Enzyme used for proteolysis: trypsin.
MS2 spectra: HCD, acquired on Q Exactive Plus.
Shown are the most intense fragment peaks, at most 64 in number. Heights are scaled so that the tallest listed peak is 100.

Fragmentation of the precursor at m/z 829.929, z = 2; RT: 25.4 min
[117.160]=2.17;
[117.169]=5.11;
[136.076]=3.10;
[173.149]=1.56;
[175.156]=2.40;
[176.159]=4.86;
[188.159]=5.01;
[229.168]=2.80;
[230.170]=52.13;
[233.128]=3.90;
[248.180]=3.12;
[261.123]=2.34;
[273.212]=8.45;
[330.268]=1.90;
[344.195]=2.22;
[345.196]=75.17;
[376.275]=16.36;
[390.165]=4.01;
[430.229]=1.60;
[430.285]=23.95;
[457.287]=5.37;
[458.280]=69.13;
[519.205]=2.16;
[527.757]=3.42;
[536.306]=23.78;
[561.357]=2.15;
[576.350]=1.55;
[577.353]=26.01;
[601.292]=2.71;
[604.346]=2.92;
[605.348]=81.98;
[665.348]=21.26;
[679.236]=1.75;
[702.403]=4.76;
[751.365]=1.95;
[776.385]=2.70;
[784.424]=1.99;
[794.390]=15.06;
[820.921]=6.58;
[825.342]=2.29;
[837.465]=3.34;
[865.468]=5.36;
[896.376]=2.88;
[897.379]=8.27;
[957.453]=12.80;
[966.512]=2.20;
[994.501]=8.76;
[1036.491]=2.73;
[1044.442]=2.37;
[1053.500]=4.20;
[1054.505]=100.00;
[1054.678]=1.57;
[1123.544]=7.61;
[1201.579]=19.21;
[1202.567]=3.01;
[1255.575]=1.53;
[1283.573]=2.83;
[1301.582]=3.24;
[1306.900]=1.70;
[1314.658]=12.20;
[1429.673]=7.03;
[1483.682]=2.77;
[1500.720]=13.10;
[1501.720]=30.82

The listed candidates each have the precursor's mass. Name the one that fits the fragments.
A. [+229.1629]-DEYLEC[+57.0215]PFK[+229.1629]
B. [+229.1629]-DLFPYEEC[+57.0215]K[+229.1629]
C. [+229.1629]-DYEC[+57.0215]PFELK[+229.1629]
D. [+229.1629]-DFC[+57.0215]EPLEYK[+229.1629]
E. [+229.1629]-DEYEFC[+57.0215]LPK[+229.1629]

Pick B, [+229.1629]-DLFPYEEC[+57.0215]K[+229.1629].

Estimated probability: 99%
Labelled peaks: imm. Y at 136.076, intact tag at 230.170, PY-28 internal at 233.128, PY internal at 261.123, b1 at 345.196, y1 at 376.275, PYE internal at 390.165, a2 at 430.285, b2 at 458.280, PYEE internal at 519.205, y6(2+) at 527.757, y2 at 536.306, a3 at 577.353, y7(2+) at 601.292, b3 at 605.348, y3 at 665.348, PYEEC[+57.0215] internal at 679.236, b4 at 702.403, y4-18 at 776.385, y4 at 794.390, precursor-18(2+) at 820.921, a5 at 837.465, b5 at 865.468, y5 at 957.453, a6 at 966.512, b6 at 994.501, y6-18 at 1036.491, y6 at 1054.505, b7 at 1123.544, y7 at 1201.579, b8 at 1283.573, y8 at 1314.658